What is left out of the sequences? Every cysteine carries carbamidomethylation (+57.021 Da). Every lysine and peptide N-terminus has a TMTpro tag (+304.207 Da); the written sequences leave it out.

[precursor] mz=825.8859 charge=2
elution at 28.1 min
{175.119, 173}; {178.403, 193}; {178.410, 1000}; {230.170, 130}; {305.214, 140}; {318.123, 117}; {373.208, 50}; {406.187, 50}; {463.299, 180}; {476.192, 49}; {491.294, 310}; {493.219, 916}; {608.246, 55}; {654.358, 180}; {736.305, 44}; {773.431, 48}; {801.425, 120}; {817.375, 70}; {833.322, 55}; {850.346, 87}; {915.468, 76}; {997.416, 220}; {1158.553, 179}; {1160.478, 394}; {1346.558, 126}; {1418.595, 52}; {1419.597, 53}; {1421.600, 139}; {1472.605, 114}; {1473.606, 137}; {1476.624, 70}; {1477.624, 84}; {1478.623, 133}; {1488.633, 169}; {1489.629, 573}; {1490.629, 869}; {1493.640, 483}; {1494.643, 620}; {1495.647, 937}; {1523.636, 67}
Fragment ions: y1 +R 175.119, y3 +AC 406.187, y4 +S 493.219, y5 +D 608.246, y6 +Q 736.305, y7 +N 850.346, y8 +F 997.416, y9 +Y 1160.478, b1 +W 491.294, b2 +Y 654.358, b3 +F 801.425, b4 +N 915.468, b6 +QD 1158.553, y2-NH3 318.123, y4-NH3 476.192, y7-NH3 833.322, a1 463.299, a3 773.431, precursor-NH3(2+) 817.375, tag ion 305.214
Leading candidate: WYFNQDSACR
ID confidence: firm, 99%
Next best: none
Modifications: only the fixed ones | Molecular formula: C67[13C]7H104N18[15N]2O21S | Intensity explained: 37% | Bond coverage: 8 of 9 | Neutral mass: 1649.757 Da | Order not shown by the fragments: A8-C9

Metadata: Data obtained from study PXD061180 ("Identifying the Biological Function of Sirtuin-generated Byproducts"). Taxonomy: Homo sapiens. Experimental condition: strain: HCT116; material: cell lysate; extract: soluble fraction after 48-58 °C heat gradient; multiplexed treatments: water control, O-acetyl-ADP-ribose, ADP-ribose, nicotinamide, NAD, AMP (1 mM each). Digested with trypsin. Acquisition details: instrument Orbitrap Fusion Lumos, fragmentation HCD.